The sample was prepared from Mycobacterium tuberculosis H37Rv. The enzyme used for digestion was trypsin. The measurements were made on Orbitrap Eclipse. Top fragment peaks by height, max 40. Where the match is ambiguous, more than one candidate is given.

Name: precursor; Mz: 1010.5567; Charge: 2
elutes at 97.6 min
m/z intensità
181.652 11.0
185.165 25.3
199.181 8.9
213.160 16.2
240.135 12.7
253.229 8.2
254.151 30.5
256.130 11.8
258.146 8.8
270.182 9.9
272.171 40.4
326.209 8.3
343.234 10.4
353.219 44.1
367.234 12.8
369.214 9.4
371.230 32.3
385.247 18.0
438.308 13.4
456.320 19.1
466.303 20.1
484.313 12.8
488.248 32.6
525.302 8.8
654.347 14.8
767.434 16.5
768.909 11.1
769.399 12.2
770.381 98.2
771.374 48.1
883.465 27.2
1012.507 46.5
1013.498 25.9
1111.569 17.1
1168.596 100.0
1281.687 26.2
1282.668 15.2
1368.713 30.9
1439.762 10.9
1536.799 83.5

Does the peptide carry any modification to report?
The answer is no.

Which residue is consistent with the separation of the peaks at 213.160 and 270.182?
Here the gap is 57.022, a match for glycine (G) with its residue mass of 57.021.

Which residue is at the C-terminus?
R = arginine.

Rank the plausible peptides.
{"LVGTLPASLGVEIPANSEPR": "99%"}

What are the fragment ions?
a2: 185.165
b2: 213.160
internal VGT-18: 240.135
internal PAS: 256.130
internal VGT: 258.146
b3: 270.182
y2: 272.171
a4: 343.234
b4-18: 353.219
internal GTLP: 369.214
b4: 371.230
a5: 456.320
b5-18: 466.303
b5: 484.313
y4: 488.248
internal PASLGV: 525.302
y15(2+): 768.909
y7: 770.381
y8: 883.465
y9: 1012.507
y10: 1111.569
y11: 1168.596
y12: 1281.687
y13: 1368.713
y14: 1439.762
y15: 1536.799

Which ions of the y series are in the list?
y2, y4, y7, y8, y9, y10, y11, y12, y13, y14 and y15.

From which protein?
Probable acetyl-CoA acyltransferase FadA2 (3-ketoacyl-CoA thiolase) (Beta-ketothiolase) (fadA2, O86361), residues 159 to 178.

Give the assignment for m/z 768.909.
That's y15(2+) at m/z 768.909, in other words the last 15 residues (PASLGVEIPANSEPR), charge 2+.

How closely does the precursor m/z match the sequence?
The m/z calculates to 1010.5573, so the error is -0.6 ppm.